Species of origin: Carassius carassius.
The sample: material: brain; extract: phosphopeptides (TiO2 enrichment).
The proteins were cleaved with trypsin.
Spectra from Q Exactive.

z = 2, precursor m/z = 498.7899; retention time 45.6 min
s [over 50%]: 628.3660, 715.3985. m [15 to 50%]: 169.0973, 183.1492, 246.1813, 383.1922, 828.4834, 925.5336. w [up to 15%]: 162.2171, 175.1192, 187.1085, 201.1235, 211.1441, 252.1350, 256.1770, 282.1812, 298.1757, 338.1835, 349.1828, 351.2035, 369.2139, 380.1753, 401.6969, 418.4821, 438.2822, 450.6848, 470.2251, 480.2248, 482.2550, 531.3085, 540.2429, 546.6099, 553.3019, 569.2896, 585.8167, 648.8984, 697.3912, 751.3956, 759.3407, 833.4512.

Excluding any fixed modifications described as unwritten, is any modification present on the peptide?
Modifications to report: none.

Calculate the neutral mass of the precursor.
The calculation (m/z − 1.00728) × 2 returns 995.565 Da.

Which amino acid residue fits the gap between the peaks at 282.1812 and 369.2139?
gap=87.0327; residue=serine (S); residue mass=87.0320

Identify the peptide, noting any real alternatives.
  APISPGLDVK (secure)

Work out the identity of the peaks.
246.1813 = y2; 531.3085 = y5; 628.3660 = y6; 715.3985 = y7; 828.4834 = y8; 925.5336 = y9; 169.0973 = b2; 282.1812 = b3; 369.2139 = b4; 751.3956 = b8; 697.3912 = y7-18; 351.2035 = b4-18; 183.1492 = int(PI-28); 201.1235 = int(IS); 211.1441 = int(PI); 298.1757 = int(PIS); 383.1922 = int(PGLD)

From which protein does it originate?
Uncharacterized protein LOC113077856 isoform X1 (LOC113077856, A0A6P6NBM7, Carassius auratus), residues 684 to 693 (other genes whose proteins hold it: 2).